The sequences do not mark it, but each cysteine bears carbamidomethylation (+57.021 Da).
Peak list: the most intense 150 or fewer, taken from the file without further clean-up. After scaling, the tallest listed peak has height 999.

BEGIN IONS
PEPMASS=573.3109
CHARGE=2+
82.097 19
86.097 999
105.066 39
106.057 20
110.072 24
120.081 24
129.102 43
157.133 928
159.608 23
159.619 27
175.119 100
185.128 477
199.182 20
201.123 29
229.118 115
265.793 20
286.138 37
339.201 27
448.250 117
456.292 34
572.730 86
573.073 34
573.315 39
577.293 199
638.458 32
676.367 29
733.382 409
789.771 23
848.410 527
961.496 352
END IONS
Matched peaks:
m/z 175.119: y1
m/z 448.250: y4
m/z 577.293: y5
m/z 676.367: y6
m/z 733.382: y7
m/z 848.410: y8
m/z 961.496: y9
m/z 185.128: b2
m/z 157.133: a2
m/z 573.315: precursor++
m/z 201.123: ID-CO internal
m/z 229.118: ID internal
m/z 286.138: IDG internal
m/z 86.097: immonium L/I
Peptide matches:
- AIIDGVESVSR (prob. 0.99)
Modifications: none; Error: -1.4 ppm; Cleavages seen: 7 of 10; Organism: Homo sapiens

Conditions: Material from Homo sapiens was analysed. Experimental condition: material: cerebrospinal fluid. Proteolytic enzyme: trypsin. Analysis was carried out on Q Exactive. Peaks come from MaxQuant's processed lists, in which most multiply charged fragments are given as 1+.